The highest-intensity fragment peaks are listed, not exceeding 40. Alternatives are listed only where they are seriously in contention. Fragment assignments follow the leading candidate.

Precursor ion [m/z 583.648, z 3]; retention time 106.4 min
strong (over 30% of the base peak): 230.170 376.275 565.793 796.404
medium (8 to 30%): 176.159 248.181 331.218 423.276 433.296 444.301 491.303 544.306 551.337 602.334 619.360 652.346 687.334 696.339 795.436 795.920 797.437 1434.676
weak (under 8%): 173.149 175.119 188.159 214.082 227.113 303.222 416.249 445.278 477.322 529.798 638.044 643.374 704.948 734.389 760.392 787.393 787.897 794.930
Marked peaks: 376.275 is y1+, 491.303 is y2+, 619.360 is y3+, 734.389 is y4+, 416.249 is b1+, 544.306 is b2+, 643.374 is b3+, 565.793 is b7++, 687.334 is b9++, 602.334 is y3-NH3+, 230.170 is whole tag
Candidates: {"[+229.1629]-WQVSREDQDK[+229.1629]": "confident, 99%"}
Chemical formula: C70[13C]8H123N19[15N]2O24
Explained intensity: 46%
Bond coverage: 7 of 9
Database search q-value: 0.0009
From protein: Acetyl-CoA acetyltransferase, cytosolic (ACAT2, Q9BWD1)

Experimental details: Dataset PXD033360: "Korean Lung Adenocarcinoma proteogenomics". The sample was taken from Homo sapiens. Sample details: material: lung tissue; clinical group: never-smoker lung adenocarcinoma without EGFR or ALK alteration; extract: tryptic peptides, high-pH reversed-phase fraction, global proteome; fraction: 17. Protein cleavage by trypsin. Mass spectrometer Q Exactive, fragmentation HCD.